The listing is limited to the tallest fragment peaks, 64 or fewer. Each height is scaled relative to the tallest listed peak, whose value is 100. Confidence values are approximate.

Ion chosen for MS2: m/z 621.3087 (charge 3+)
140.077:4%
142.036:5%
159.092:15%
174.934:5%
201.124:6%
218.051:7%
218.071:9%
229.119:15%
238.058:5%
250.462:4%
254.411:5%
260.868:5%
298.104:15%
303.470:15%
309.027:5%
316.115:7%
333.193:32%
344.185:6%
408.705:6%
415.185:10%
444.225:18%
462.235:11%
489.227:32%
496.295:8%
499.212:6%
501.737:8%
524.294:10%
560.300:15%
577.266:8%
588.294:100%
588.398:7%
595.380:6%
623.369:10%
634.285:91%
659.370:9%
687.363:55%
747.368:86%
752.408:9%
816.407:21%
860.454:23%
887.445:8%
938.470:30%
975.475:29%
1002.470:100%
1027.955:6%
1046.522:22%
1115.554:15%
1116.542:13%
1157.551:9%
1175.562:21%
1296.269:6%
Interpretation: RM[+15.9949]GQVVEADILGDEWK
Conf.: high, 99%
Chemical formula: C80H128N22O27S
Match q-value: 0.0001
Measured neutral mass: 1860.904 Da
Peak assignments:
140.077:4% ?
142.036:5% ?
159.092:15% immonium W
174.934:5% ?
201.124:6% VE-CO internal
218.051:7% ?
218.071:9% ?
229.119:15% VE internal
238.058:5% ?
250.462:4% ?
254.411:5% ?
260.868:5% ?
298.104:15% EAD-H2O internal
303.470:15% ?
309.027:5% ?
316.115:7% EAD internal
333.193:32% y_2
344.185:6% b_6^2
408.705:6% b_7^2
415.185:10% VEAD internal
444.225:18% b_8^2
462.235:11% y_3
489.227:32% b_4
496.295:8% ?
499.212:6% ?
501.737:8% b_9^2
524.294:10% b_5-CH4SO
560.300:15% a_5
577.266:8% y_4
588.294:100% b_5
588.398:7% ?
595.380:6% ?
623.369:10% ?
634.285:91% y_5
659.370:9% a_6
687.363:55% b_6
747.368:86% y_6
752.408:9% b_7-CH4SO
816.407:21% b_7
860.454:23% y_7
887.445:8% b_8
938.470:30% b_9-CH4SO
975.475:29% y_8
1002.470:100% b_9
1027.955:6% ?
1046.522:22% y_9
1115.554:15% b_10
1116.542:13% ?
1157.551:9% y_10-H2O
1175.562:21% y_10
1296.269:6% ?

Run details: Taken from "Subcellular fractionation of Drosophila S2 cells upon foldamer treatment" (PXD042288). The sample originates from Drosophila melanogaster. Cells were separated with a subcellular protein fractionation kit with an adapted MNase step, then digested by iST with SP3. Peptides were run on nanoLC C18 with a 50-min gradient and DDA on a Q Exactive HF or Orbitrap Exploris 480. The sample: material: cultured cells; medium: Schneider's Drosophila medium; time: 48 h. The proteins had been digested by trypsin. Measured on Q Exactive HF (HCD).